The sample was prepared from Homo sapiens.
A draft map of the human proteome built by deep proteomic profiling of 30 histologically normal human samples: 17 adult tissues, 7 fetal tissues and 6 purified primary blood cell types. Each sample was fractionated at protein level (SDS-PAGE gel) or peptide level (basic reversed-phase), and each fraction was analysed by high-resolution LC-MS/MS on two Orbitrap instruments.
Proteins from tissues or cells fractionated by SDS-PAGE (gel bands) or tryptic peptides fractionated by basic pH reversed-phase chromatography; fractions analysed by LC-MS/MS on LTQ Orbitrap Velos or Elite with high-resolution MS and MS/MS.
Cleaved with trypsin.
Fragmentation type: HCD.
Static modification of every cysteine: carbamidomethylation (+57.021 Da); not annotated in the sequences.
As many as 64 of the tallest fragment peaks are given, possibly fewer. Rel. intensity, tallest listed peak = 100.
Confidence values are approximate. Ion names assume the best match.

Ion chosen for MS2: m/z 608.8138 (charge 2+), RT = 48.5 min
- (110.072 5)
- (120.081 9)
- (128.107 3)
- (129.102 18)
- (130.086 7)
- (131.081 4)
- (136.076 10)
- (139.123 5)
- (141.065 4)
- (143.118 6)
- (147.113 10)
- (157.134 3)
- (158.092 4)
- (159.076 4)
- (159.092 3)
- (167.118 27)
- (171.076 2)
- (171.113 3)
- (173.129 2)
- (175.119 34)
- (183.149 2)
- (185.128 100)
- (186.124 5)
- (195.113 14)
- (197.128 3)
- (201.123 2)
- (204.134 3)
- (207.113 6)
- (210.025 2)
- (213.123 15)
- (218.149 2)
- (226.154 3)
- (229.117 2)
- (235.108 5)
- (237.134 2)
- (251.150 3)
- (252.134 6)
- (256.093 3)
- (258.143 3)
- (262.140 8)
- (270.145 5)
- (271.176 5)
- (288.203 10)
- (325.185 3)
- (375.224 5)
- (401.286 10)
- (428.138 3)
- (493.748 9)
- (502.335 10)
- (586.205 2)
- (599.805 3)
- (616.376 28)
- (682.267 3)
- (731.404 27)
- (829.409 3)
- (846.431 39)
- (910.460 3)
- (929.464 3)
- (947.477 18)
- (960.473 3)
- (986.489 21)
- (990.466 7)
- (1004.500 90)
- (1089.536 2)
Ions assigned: [(131.081, "internal GT-CO"), (141.065, "internal GT-H2O"), (143.118, "internal LG-CO"), (158.092, "y1-NH3+"), (159.076, "internal GT"), (171.113, "internal LG"), (175.119, "y1+"), (185.128, "a2+"), (195.113, "b2-H2O+"), (213.123, "b2+"), (252.134, "b3-H2O+"), (270.145, "b3+"), (271.176, "y2-NH3+"), (288.203, "y2+"), (401.286, "y3+"), (493.748, "y9-H2O++"), (502.335, "y4+"), (599.805, "prec-H2O++"), (616.376, "y5+"), (731.404, "y6+"), (829.409, "y7-NH3+"), (846.431, "y7+"), (929.464, "y8-H2O+"), (947.477, "y8+"), (986.489, "y9-H2O+"), (1004.500, "y9+")]
Suggested sequence: (ac)-GLGTDDNTLIR
ID confidence: high, 99%
Backbone bonds with an ion: 9 of 10; Protein: Annexin A4 (ANXA4, P09525); Position in protein: 260-270; Taxon: Homo sapiens; Neutral mass: 1215.613 Da